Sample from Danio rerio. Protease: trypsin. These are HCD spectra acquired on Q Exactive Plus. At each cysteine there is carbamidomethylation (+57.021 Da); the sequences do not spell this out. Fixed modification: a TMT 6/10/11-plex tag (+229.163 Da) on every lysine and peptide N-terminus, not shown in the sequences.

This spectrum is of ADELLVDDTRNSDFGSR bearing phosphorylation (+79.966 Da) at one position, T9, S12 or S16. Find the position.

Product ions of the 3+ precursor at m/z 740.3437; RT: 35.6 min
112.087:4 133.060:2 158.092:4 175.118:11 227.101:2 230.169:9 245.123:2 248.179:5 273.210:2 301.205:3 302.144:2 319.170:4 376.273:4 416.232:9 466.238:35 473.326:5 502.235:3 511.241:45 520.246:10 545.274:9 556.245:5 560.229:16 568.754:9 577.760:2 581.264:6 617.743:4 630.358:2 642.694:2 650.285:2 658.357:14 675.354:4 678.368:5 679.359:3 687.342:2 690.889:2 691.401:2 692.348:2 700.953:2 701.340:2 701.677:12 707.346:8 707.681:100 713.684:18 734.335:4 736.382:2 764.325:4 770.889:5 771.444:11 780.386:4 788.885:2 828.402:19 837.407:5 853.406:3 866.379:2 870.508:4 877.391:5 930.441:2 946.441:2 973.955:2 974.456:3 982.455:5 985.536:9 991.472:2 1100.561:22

It sits on S12: ADELLVDDTRNS[+79.9663]DFGSR. Localization to S12 is in line with b10^2 at 679.359 and b11^2 at 736.382; localization to T9 is not. On the basis of y4 at 466.238, y5 at 581.264 and b13^2 at 877.391, the site that fits is S12, not S16.

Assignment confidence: 0.98
Ions assigned: {"112.087": "R-NH3 immonium", "158.092": "y1-NH3", "175.118": "y1", "230.169": "intact tag", "245.123": "y2-NH3", "273.210": "a1", "301.205": "b1", "302.144": "y3-NH3", "319.170": "y3", "416.232": "b2", "466.238": "y4", "511.241": "y9-H3PO4^2", "545.274": "b3", "560.229": "y9^2", "568.754": "y10-H3PO4^2", "581.264": "y5", "617.743": "y10^2", "630.358": "a4", "650.285": "y6-H3PO4", "658.357": "b4", "679.359": "b10^2", "707.681": "precursor-H3PO4^3", "734.335": "precursor-H2O^3", "736.382": "b11^2", "764.325": "y7-H3PO4", "770.889": "b12-H3PO4^2", "771.444": "b5", "788.885": "y14-H3PO4^2", "828.402": "b13-H3PO4^2", "853.406": "y15-H3PO4^2", "870.508": "b6", "877.391": "b13^2", "930.441": "b15-H3PO4^2", "973.955": "b16-H3PO4^2", "974.456": "b16-H3PO4^2+i", "985.536": "b7", "1100.561": "b8"}